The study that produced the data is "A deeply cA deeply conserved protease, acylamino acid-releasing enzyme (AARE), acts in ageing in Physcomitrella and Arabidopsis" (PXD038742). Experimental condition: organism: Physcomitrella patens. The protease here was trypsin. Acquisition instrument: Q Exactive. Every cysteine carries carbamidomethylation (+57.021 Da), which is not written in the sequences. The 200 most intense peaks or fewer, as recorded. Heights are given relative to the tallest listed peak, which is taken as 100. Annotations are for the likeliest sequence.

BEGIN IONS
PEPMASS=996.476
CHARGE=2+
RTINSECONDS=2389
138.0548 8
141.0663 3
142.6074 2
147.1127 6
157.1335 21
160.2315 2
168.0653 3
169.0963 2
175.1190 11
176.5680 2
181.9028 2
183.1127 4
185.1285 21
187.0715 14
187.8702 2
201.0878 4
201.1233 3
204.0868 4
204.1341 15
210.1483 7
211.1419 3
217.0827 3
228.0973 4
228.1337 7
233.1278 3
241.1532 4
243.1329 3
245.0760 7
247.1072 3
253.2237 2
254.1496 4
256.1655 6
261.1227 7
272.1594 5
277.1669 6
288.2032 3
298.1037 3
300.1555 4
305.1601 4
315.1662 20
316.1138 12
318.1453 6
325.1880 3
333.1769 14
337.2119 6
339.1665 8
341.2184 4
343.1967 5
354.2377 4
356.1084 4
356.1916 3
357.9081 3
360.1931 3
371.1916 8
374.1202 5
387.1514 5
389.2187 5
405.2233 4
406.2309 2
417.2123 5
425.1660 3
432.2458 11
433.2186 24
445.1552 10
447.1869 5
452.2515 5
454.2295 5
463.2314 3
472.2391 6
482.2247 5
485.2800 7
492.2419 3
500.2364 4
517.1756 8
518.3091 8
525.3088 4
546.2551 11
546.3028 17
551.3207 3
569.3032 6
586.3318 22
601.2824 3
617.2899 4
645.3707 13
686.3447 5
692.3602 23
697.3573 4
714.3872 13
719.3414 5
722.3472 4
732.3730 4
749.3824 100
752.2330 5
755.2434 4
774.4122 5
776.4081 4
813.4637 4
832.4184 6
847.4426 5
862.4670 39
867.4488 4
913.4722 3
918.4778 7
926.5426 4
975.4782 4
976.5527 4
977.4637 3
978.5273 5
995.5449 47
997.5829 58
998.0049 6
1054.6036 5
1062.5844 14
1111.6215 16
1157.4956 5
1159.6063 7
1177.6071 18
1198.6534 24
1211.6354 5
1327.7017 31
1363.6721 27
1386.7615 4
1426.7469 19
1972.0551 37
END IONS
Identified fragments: 147.1127 -> y1 | 157.1335 -> a2 | 185.1285 -> b2 | 204.1341 -> y2 | 256.1655 -> b3 | 298.1037 -> internal ADE-H2O | 300.1555 -> internal LAD | 315.1662 -> y3-H2O | 316.1138 -> internal ADE | 318.1453 -> internal GPY | 333.1769 -> y3 | 343.1967 -> a4 | 356.1084 -> internal DEE-H2O | 360.1931 -> internal PYV | 371.1916 -> b4 | 374.1202 -> internal DEE | 417.2123 -> internal GPYV | 432.2458 -> y4 | 445.1552 -> internal ADEE | 472.2391 -> a5 | 482.2247 -> b5-H2O | 500.2364 -> b5 | 546.2551 -> internal PYVEG | 692.3602 -> y6 | 749.3824 -> y7 | 862.4670 -> y8 | 1062.5844 -> y10 | 1159.6063 -> y11-H2O | 1177.6071 -> y11 | 1363.6721 -> y13
Top hit: ALADEEGEDSLIGPYVEGK
How sure: very high
Modifications: none
Share of listed intensity explained: 38%
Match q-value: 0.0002
Source protein: ZFYVE26-like TPR repeats domain-containing protein (LOC112295824, A0A2K1IWX3)
Order not shown by the fragments: A1-L2, G7-E8, S10-L11, P14-Y15